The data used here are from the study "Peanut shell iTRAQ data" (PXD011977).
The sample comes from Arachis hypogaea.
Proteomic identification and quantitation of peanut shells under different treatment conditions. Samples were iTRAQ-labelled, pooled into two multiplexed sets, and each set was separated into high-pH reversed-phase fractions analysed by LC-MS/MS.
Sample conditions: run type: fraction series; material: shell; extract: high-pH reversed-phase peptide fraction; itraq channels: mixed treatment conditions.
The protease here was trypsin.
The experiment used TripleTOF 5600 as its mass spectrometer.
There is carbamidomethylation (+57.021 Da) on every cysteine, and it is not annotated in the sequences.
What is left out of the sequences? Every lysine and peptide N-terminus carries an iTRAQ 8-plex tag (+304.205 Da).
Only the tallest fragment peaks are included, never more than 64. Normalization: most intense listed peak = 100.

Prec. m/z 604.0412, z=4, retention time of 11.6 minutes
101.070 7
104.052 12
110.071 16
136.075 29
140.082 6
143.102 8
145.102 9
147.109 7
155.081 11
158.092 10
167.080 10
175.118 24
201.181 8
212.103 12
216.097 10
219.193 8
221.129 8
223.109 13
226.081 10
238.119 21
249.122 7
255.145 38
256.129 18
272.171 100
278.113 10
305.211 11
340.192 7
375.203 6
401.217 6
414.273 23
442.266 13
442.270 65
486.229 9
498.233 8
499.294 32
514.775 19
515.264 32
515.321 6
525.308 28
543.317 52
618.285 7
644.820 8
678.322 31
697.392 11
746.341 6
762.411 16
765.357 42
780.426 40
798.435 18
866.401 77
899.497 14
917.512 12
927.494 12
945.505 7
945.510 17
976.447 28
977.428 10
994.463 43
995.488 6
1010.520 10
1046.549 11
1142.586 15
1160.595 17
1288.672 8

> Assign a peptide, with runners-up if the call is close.
HTPGTFTNQMQTSYNEPR (very high)

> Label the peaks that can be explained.
175.118 is y1, 272.171 is y2, 401.217 is y3, 515.264 is y4, 678.322 is y5, 765.357 is y6, 866.401 is y7, 994.463 is y8, 442.270 is b1, 543.317 is b2, 697.392 is b4, 798.435 is b5, 945.510 is b6, 1046.549 is b7, 1160.595 is b8, 1288.672 is b9, 644.820 is b9^2+, 158.092 is y1-NH3, 255.145 is y2-NH3, 498.233 is y4-NH3, 976.447 is y8-H2O, 977.428 is y8-NH3, 618.285 is y10-H2O^2+, 525.308 is b2-H2O, 340.192 is b4-H2O^2+, 780.426 is b5-H2O, 927.494 is b6-H2O, 514.775 is b7-H2O^2+, 1142.586 is b8-H2O, 414.273 is a1, 515.321 is a2, 917.512 is a6, 155.081 is PG internal, 216.097 is TN internal, 221.129 is TF-CO internal, 238.119 is TPG-H2O internal, 249.122 is TF internal, 256.129 is TPG internal, 278.113 is YN internal, 101.070 is imm Q, 104.052 is imm M, 110.071 is imm H, 136.075 is imm Y, 305.211 is whole tag

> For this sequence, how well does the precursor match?
With a calculated m/z of 604.0432, the error comes to -3.2 ppm.

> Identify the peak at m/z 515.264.
The peak at m/z 515.264 is y4: the last 4 residues (NEPR), charge 1+.

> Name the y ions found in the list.
y1, y2, y3, y4, y5, y6, y7 and y8.